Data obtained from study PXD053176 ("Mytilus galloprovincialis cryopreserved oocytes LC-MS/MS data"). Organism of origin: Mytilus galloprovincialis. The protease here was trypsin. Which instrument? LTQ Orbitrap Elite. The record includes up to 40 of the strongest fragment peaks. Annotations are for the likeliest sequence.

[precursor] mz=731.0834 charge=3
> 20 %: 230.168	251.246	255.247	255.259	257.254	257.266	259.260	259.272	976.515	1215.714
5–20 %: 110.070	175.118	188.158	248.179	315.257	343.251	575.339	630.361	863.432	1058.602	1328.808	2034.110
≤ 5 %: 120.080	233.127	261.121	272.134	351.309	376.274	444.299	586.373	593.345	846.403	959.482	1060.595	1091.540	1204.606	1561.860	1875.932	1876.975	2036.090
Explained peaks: 175.118 y1 | 230.168 tag ion | 272.134 y2-NH3 | 315.257 a1 | 343.251 b1 | 444.299 b2 | 586.373 int(DK(+229.16)L) | 630.361 b4 | 846.403 y7-NH3 | 863.432 y7 | 959.482 y8-NH3 | 976.515 y8 | 1091.540 y9 | 1215.714 b7 | 1328.808 b8
Leading candidate: (+229.16)-LTADK(+229.16)LDLPYNSLNR, probability 0.99
Mods: a TMT 6/10/11-plex tag on the N-terminus and a TMT 6/10/11-plex tag on K5
Theoretical neutral mass: 2190.2414 Da
Intensity explained: 38%
Bond coverage: 7 of 14
Order not fixed by the main ion series: A3-D4, K5-L6, P9-N14